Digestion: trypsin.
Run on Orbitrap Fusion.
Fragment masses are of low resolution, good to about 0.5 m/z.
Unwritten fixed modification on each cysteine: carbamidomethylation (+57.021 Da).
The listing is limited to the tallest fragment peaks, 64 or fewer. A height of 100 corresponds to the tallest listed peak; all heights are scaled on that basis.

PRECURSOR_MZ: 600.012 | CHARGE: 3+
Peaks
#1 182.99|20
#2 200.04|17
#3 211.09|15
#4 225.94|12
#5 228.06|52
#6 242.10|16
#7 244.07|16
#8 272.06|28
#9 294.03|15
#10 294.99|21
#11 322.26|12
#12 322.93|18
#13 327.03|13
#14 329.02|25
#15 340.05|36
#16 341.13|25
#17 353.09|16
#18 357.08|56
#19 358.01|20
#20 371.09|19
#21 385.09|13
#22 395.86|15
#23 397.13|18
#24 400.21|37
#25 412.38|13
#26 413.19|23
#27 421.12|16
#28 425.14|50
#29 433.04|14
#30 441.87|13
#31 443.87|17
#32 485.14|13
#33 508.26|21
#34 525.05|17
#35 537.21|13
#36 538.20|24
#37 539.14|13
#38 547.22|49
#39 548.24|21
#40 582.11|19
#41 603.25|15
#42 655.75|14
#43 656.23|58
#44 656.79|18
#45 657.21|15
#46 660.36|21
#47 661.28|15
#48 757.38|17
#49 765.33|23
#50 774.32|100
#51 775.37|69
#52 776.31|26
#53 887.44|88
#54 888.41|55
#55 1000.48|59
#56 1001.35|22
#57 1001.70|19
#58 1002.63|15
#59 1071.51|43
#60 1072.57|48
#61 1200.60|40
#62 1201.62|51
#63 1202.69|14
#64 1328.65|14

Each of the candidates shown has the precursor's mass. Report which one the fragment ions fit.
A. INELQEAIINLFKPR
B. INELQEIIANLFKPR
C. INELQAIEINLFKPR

A
The b and y ions that match come to 13 for A, 10 for B and 11 for C.

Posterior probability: 0.99
Interpreted peaks: a2 (200.04), b2-NH3 (211.09), b2 (228.06), y2 (272.06), a3 (329.02), b3-NH3 (340.05), b3 (357.08), y3 (400.21), y4 (547.22), y4+i (548.24), y11-H2O^2 (655.75), y5 (660.36), y6-NH3 (757.38), y6 (774.32), y7 (887.44), y7+i (888.41), y8 (1000.48), y8+i (1001.35), y9 (1071.51), y10 (1200.60), y11 (1328.65)